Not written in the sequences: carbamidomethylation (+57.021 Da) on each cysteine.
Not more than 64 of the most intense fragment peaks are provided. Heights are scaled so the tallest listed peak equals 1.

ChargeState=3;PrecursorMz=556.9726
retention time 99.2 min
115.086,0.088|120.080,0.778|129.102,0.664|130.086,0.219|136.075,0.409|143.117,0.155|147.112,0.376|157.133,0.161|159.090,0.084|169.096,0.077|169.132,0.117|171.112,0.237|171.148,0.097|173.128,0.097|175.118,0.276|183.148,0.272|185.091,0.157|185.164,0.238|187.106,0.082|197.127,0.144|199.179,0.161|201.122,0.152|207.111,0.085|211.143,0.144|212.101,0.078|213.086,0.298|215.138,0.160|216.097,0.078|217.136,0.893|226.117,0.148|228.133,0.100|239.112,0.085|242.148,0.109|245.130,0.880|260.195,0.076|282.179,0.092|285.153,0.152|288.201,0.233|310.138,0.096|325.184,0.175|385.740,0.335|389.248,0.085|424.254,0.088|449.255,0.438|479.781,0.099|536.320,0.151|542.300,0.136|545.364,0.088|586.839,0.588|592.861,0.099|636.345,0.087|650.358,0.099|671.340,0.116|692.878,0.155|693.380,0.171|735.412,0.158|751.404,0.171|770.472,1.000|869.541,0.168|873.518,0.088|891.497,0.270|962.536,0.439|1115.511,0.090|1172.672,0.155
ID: LGNPDPIAGVVFRGEK
Match probability: 0.99
PTMs: none
Elemental formula: C75H121N21O22
Precursor mass error: -2.1 ppm
Explained intensity: 35%
Protein match: Myoferlin (MYOF, A0A671Y8U1)
Stretches of unproven order: L1-G2, P4-D5, P6-I7, G9-V10, F12-E15
Marked peaks:
| m/z | ion |
|---|---|
| 120.080 | imm. F |
| 129.102 | y1-H2O |
| 130.086 | y1-NH3 |
| 143.117 | a2 |
| 147.112 | y1 |
| 171.112 | b2 |
| 228.133 | internal AGV |
| 242.148 | internal IAG |
| 282.179 | internal PIA |
| 285.153 | b3 |
| 310.138 | internal PDP |
| 586.839 | y11++ |
| 636.345 | y5 |
| 692.878 | y13++ |
| 693.380 | y13++ isotope |
| 735.412 | y6 |
| 891.497 | y8 |
| 962.536 | y9 |
| 1172.672 | y11 |

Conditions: Sample: Sparus aurata. Experimental condition: material: skin mucus; treatment: hypoxia. Protease used: trypsin. The measurements were made on Q Exactive.